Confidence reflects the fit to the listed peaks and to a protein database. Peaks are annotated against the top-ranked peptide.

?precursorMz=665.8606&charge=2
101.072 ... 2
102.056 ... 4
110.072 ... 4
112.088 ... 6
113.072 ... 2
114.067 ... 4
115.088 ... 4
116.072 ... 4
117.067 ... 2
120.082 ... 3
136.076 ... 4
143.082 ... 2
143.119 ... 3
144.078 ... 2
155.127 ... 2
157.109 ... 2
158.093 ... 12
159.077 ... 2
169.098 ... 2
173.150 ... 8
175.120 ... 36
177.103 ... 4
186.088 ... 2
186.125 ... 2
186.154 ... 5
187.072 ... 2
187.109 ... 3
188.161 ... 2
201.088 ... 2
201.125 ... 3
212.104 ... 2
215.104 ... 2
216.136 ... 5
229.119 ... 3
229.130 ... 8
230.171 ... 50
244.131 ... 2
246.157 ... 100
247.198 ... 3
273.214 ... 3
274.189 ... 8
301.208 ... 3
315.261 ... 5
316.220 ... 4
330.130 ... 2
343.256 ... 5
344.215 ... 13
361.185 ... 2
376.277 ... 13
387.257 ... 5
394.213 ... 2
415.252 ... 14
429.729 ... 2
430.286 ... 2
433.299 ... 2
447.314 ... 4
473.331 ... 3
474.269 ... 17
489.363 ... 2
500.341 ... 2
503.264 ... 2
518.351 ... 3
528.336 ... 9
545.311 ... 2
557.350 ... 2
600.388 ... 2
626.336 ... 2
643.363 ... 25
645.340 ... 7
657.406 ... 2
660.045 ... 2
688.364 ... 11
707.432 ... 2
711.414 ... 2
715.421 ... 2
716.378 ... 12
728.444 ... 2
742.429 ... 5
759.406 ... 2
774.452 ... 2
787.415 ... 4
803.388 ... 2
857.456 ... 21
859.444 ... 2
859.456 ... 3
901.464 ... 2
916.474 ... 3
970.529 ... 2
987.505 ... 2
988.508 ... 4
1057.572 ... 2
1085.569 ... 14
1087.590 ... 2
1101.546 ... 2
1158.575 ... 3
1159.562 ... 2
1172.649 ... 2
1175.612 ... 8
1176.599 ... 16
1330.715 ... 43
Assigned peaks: 175.12 is y1 +R; 246.16 is y2 +A; 361.19 is y3 +D; 474.27 is y4 +L; 688.36 is y6 +VD; 803.39 is y7 +D; 916.47 is y8 +I; 987.51 is y9 +A; 344.22 is b1 +(tmt)-N; 415.25 is b2 +A; 528.34 is b3 +I; 643.36 is b4 +D; 742.43 is b5 +V; 857.46 is b6 +D; 970.53 is b7 +L; 1085.57 is b8 +D; 157.11 is y1-H2O; 158.09 is y1-NH3; 229.13 is y2-NH3; 626.34 is b4-NH3; 316.22 is a1; 387.26 is a2; 500.34 is a3; 1057.57 is a8; 1330.72 is parent; 159.08 is internal DA-CO; 187.07 is internal DA; 187.11 is internal DV-CO; 201.13 is internal ID-CO; 215.10 is internal DV; 229.12 is internal ID; 330.13 is internal DVD; 112.09 is imm. R-NH3; 230.17 is whole tag
Best match: (tmt)-NAIDVDLDAR
Assignment confidence: 0.99
Modifications: a TMT 6/10/11-plex tag on the N-terminus
Calculated monoisotopic mass: 1329.7091 Da
Error: -1.9 ppm
Intensity explained: 65%
Backbone bonds with an ion: 9 of 9
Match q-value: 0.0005
Protein's organism: Cupriavidus necator

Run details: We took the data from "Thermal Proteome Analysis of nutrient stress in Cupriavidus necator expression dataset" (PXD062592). Sample source (organism): Cupriavidus necator H16. Sample conditions: strain: H16; material: cells. Proteolysis was carried out with trypsin. Instrument: Q Exactive. The software merged each recognised isotope cluster into one peak at charge 1.